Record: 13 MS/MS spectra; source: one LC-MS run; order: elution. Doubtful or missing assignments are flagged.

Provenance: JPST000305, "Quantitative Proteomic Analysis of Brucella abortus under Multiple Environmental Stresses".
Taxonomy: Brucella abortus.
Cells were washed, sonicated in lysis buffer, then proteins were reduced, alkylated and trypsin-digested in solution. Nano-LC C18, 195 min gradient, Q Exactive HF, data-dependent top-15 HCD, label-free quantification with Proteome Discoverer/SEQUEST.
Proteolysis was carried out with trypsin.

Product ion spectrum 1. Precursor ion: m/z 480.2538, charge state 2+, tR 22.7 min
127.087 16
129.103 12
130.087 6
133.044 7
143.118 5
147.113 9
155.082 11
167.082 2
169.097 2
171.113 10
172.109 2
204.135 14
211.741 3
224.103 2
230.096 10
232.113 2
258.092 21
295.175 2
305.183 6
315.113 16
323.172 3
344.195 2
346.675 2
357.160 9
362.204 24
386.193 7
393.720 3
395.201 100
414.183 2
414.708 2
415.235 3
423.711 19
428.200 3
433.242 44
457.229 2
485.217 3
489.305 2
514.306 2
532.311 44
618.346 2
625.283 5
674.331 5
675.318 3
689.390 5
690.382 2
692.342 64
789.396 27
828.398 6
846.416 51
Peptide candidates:
1. IGPC[+57.0215]VAGTGK | 99%
Formula: C40H70N12O13S; Precursor error: +2.5 ppm
Identified fragments: 127.087 -> int. GP-CO | 129.103 -> y1-H2O | 130.087 -> y1-NH3 | 133.044 -> Imm-C(cam) | 143.118 -> a2 | 147.113 -> y1 | 155.082 -> int. GP | 171.113 -> b2 | 204.135 -> y2 | 230.096 -> int. PC[+57.0215]-CO | 258.092 -> int. PC[+57.0215] | 305.183 -> y3 | 315.113 -> int. GPC[+57.0215] | 344.195 -> y4-H2O | 346.675 -> y7++ | 357.160 -> int. PC[+57.0215]V | 362.204 -> y4 | 386.193 -> y8-H2O++ | 395.201 -> y8++ | 414.183 -> int. GPC[+57.0215]V | 414.708 -> y9-H2O++ | 415.235 -> y5-H2O | 423.711 -> y9++ | 428.200 -> b4 | 433.242 -> y5 | 485.217 -> int. PC[+57.0215]VAG | 532.311 -> y6 | 674.331 -> y7-H2O | 675.318 -> y7-NH3 | 692.342 -> y7 | 789.396 -> y8 | 828.398 -> y9-H2O | 846.416 -> y9

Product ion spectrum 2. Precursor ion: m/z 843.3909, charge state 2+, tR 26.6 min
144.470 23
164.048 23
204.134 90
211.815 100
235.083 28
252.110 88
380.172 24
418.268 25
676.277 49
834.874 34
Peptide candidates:
1. NHGAFHEDC[+57.0215]TVTIGK | 90%
Formula: C71H108N22O24S; Precursor error: +2.7 ppm
Identified fragments: 204.134 -> y2 | 235.083 -> b2-NH3 | 252.110 -> b2 | 380.172 -> b4 | 418.268 -> y4 | 676.277 -> b12-H2O++ | 834.874 -> precursor-NH3++

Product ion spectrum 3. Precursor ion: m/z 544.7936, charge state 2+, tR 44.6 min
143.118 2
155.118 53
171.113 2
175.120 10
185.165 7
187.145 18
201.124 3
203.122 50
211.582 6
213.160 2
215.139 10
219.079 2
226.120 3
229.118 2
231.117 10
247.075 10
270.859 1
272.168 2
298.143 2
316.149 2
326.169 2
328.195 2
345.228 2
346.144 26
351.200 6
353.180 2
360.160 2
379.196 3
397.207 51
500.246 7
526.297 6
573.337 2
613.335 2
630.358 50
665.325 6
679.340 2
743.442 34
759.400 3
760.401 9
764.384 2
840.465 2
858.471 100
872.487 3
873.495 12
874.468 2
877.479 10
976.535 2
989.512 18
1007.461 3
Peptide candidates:
1. VMDLSPTGIR | 99%
Formula: C46H81N13O15S; Precursor error: +2.8 ppm
Identified fragments: 143.118 -> int. GI-CO | 171.113 -> int. GI | 175.120 -> y1 | 201.124 -> int. LS | 203.122 -> a2 | 219.079 -> int. MD-CO | 229.118 -> int. DL | 231.117 -> b2 | 247.075 -> int. MD | 272.168 -> y5++ | 298.143 -> int. DLS-H2O | 316.149 -> int. DLS | 328.195 -> y3-NH3 | 345.228 -> y3 | 346.144 -> b3 | 360.160 -> int. MDL | 526.297 -> y5-NH3 | 613.335 -> y6-NH3 | 630.358 -> y6 | 743.442 -> y7 | 840.465 -> y8-H2O | 858.471 -> y8 | 989.512 -> y9

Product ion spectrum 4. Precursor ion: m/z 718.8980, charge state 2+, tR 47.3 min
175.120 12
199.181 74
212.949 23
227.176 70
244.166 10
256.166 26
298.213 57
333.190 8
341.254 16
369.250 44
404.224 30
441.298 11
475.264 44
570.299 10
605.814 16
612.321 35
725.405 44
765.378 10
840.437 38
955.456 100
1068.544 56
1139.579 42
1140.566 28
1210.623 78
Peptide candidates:
1. LLAAIDDLHAASAR | 99%
Formula: C62H105N19O20; Precursor error: +2.2 ppm
Identified fragments: 175.120 -> y1 | 199.181 -> a2 | 227.176 -> b2 | 256.166 -> int. LAA | 298.213 -> b3 | 333.190 -> y3 | 341.254 -> a4 | 369.250 -> b4 | 404.224 -> y4 | 475.264 -> y5 | 570.299 -> y11++ | 605.814 -> y12++ | 612.321 -> y6 | 725.405 -> y7 | 840.437 -> y8 | 955.456 -> y9 | 1068.544 -> y10 | 1139.579 -> y11 | 1210.623 -> y12

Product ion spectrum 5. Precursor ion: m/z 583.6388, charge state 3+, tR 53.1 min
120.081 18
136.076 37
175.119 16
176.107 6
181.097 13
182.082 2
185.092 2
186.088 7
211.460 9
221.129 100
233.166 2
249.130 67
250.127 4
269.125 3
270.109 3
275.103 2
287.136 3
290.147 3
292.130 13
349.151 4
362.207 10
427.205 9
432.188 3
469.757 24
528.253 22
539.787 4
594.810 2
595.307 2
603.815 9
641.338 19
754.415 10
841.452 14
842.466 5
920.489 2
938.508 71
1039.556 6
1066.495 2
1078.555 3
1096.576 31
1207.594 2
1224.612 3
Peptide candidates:
1. TFLYQGTPSLLTHDR | 99%
Formula: C79H121N21O24; Precursor error: +3.0 ppm
Identified fragments: 120.081 -> Imm-F | 136.076 -> Imm-Y | 175.119 -> y1 | 185.092 -> int. PS | 186.088 -> int. QG | 221.129 -> a2 | 269.125 -> int. QGT-H2O | 287.136 -> int. QGT | 290.147 -> y2 | 292.130 -> int. YQ | 349.151 -> int. YQG | 362.207 -> b3 | 427.205 -> y3 | 469.757 -> y8++ | 528.253 -> y4 | 539.787 -> y10-H2O++ | 603.815 -> y11-H2O++ | 641.338 -> y5 | 754.415 -> y6 | 841.452 -> y7 | 920.489 -> y8-H2O | 938.508 -> y8 | 1039.556 -> y9 | 1078.555 -> y10-H2O | 1096.576 -> y10

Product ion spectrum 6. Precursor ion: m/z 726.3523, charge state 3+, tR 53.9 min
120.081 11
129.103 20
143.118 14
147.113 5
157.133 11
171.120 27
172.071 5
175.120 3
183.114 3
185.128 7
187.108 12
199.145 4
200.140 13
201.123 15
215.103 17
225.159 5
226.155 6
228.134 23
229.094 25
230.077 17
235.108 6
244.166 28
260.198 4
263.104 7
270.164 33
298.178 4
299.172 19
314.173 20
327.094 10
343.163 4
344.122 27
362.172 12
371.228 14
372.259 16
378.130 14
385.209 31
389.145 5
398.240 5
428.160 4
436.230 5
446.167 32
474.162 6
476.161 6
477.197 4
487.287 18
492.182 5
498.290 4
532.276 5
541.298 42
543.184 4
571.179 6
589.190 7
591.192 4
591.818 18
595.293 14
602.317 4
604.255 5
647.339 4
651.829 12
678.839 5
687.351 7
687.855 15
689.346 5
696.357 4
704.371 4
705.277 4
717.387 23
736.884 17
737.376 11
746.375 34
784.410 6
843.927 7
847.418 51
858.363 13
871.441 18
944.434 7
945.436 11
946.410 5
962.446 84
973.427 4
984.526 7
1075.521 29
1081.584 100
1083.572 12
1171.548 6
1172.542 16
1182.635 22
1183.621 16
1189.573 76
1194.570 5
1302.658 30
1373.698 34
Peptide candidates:
1. GGNDFDVVAINIDTGSDDKPK | 99%
Formula: C92H145N25O36; Precursor error: +3.1 ppm
Identified fragments: 120.081 -> Imm-F | 129.103 -> y1-H2O | 147.113 -> y1 | 157.133 -> int. AI-CO | 172.071 -> int. GN | 185.128 -> int. AI | 187.108 -> int. DV-CO | 199.145 -> int. VV | 200.140 -> int. IN-CO | 215.103 -> int. DV | 226.155 -> y2-H2O | 228.134 -> int. IN | 229.094 -> b3 | 230.077 -> int. ND | 235.108 -> int. DF-CO | 244.166 -> y2 | 263.104 -> int. DF | 299.172 -> int. AIN | 314.173 -> int. DVV | 327.094 -> b4-NH3 | 343.163 -> int. NID | 344.122 -> b4 | 362.172 -> int. FDV | 372.259 -> y3 | 378.130 -> int. DFD | 385.209 -> int. DVVA | 398.240 -> int. VAIN | 474.162 -> b5-NH3 | 477.197 -> int. DFDV | 487.287 -> y4 | 589.190 -> b6-NH3 | 595.293 -> y11++ | 602.317 -> y5 | 651.829 -> y12++ | 678.839 -> y13-NH3++ | 687.351 -> y13++ | 689.346 -> y6 | 705.277 -> b7 | 736.884 -> y14++ | 746.375 -> y7 | 843.927 -> y16++ | 847.418 -> y8 | 858.363 -> b9-NH3 | 944.434 -> y9-H2O | 962.446 -> y9 | 1075.521 -> y10 | 1171.548 -> y11-H2O | 1172.542 -> y11-NH3 | 1189.573 -> y11 | 1302.658 -> y12 | 1373.698 -> y13
Probably co-isolated: GLVTPLSHVEMIR (2+), giving 175.120 -> y1 | 371.228 -> b4 | 784.410 -> y6 | 984.526 -> y8 | 1081.584 -> y9 | 1182.635 -> y10

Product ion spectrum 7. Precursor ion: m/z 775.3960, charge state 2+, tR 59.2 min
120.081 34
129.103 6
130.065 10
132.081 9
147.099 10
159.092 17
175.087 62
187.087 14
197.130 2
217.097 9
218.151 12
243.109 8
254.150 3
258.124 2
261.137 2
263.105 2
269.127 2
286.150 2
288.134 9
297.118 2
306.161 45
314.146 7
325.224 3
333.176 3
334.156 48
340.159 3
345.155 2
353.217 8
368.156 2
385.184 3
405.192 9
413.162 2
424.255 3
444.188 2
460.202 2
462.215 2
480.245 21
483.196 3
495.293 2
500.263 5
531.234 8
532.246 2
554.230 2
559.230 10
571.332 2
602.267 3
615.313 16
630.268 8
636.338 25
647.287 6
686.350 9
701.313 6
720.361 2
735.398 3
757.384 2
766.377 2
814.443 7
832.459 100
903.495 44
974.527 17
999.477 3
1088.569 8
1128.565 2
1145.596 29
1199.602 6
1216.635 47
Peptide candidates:
1. FWAGNAAPVGVFDAK | 99%
Formula: C74H104N18O19; Precursor error: +3.2 ppm
Identified fragments: 120.081 -> Imm-F | 129.103 -> y1-H2O | 159.092 -> Imm-W | 197.130 -> int. PV | 218.151 -> y2 | 243.109 -> int. AGN | 254.150 -> int. PVG | 258.124 -> int. WA | 263.105 -> int. FD | 306.161 -> a2 | 314.146 -> int. AGNA | 333.176 -> y3 | 334.156 -> b2 | 353.217 -> int. PVGV | 405.192 -> b3 | 462.215 -> b4 | 480.245 -> y4 | 559.230 -> b5-NH3 | 615.313 -> int. PVGVFD | 630.268 -> b6-NH3 | 636.338 -> y6 | 647.287 -> b6 | 701.313 -> b7-NH3 | 735.398 -> y7 | 766.377 -> precursor-H2O++ | 814.443 -> y8-H2O | 832.459 -> y8 | 903.495 -> y9 | 974.527 -> y10 | 1088.569 -> y11 | 1128.565 -> y12-NH3 | 1145.596 -> y12 | 1199.602 -> b12-H2O | 1216.635 -> y13

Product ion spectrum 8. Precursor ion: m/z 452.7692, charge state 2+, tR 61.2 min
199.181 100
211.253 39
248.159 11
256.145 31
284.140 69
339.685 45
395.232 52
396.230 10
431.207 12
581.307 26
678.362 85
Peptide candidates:
1. LIPWFTK | 99%
Formula: C47H69N9O9; Precursor error: +2.2 ppm
Identified fragments: 199.181 -> a2 | 248.159 -> y2 | 256.145 -> int. PW-CO | 284.140 -> int. PW | 339.685 -> y5++ | 395.232 -> y3 | 396.230 -> y6++ | 431.207 -> int. PWF | 581.307 -> y4 | 678.362 -> y5

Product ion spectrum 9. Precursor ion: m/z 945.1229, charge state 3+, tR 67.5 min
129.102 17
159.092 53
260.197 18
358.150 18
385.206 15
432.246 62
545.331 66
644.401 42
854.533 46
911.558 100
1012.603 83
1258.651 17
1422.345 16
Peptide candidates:
1. GNWFENPSNASISC[+57.0215]EQTGPIVIGDIK | 90%
Formula: C123H189N33O42S; Precursor error: +2.8 ppm
Identified fragments: 129.102 -> y1-H2O | 159.092 -> Imm-W | 260.197 -> y2 | 358.150 -> b3 | 385.206 -> int. VIGD | 432.246 -> y4 | 545.331 -> y5 | 644.401 -> y6 | 854.533 -> y8 | 911.558 -> y9 | 1012.603 -> y10

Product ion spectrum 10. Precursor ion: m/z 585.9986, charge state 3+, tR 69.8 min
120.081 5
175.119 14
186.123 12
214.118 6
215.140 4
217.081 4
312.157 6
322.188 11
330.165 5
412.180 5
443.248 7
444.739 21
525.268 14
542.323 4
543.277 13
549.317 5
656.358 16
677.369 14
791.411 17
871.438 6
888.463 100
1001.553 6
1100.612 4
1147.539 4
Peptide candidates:
1. NVDTLIVIPNQNLFR | 99%
Formula: C79H130N22O23; Precursor error: +3.4 ppm
Identified fragments: 120.081 -> Imm-F | 175.119 -> y1 | 186.123 -> a2 | 214.118 -> b2 | 215.140 -> int. TL | 217.081 -> int. DT | 312.157 -> int. DTL-H2O | 322.188 -> y2 | 330.165 -> int. DTL | 412.180 -> b4-H2O | 443.248 -> int. DTLI | 444.739 -> y7++ | 525.268 -> b5-H2O | 543.277 -> b5 | 549.317 -> y4 | 656.358 -> b6 | 677.369 -> y5 | 791.411 -> y6 | 871.438 -> y7-NH3 | 888.463 -> y7 | 1001.553 -> y8 | 1100.612 -> y9

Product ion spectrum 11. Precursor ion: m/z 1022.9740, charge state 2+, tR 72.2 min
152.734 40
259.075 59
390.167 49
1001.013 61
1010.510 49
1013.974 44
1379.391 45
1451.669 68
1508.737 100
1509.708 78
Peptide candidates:
1. EM[+15.9949]LFGPTNEEMVTDIFR | 60%
2. anything else | 40%
Identified fragments: 259.075 -> b2-H2O | 390.167 -> b3 | 1010.510 -> y8 | 1013.974 -> precursor-H2O++ | 1451.669 -> y12

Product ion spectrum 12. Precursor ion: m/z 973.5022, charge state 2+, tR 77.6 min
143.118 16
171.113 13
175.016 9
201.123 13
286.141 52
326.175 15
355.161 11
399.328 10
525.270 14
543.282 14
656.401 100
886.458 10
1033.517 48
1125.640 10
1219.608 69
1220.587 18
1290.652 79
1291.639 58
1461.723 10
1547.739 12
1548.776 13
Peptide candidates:
1. GIDLSGIAWFDDPVELAK | 90%
Formula: C90H136N20O28; Precursor error: +3.4 ppm
Identified fragments: 143.118 -> a2 | 171.113 -> b2 | 201.123 -> y2-NH3 | 286.141 -> b3 | 326.175 -> int. PVE | 525.270 -> b6-H2O | 543.282 -> b6 | 656.401 -> y6 | 886.458 -> y8 | 1033.517 -> y9 | 1219.608 -> y10 | 1290.652 -> y11

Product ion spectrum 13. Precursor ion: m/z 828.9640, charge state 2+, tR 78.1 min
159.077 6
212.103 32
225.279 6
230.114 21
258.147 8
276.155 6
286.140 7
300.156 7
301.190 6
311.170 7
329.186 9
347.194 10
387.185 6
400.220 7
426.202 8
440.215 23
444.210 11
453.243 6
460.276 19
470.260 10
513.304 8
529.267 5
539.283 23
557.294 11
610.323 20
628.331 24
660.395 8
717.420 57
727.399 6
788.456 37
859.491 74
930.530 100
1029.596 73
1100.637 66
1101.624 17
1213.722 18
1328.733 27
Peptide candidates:
1. ASAVDLAVAAAGSILAEK | 99%
Formula: C72H125N19O25; Precursor error: +2.4 ppm
Identified fragments: 159.077 -> b2 | 212.103 -> b3-H2O | 230.114 -> b3 | 258.147 -> y2-H2O | 276.155 -> y2 | 286.140 -> int. AVD | 300.156 -> int. DLA | 301.190 -> a4 | 311.170 -> b4-H2O | 329.186 -> b4 | 347.194 -> y3 | 426.202 -> b5-H2O | 444.210 -> b5 | 460.276 -> y4 | 539.283 -> b6-H2O | 557.294 -> b6 | 610.323 -> b7-H2O | 628.331 -> b7 | 660.395 -> y6 | 717.420 -> y7 | 727.399 -> b8 | 788.456 -> y8 | 859.491 -> y9 | 930.530 -> y10 | 1029.596 -> y11 | 1100.637 -> y12 | 1213.722 -> y13 | 1328.733 -> y14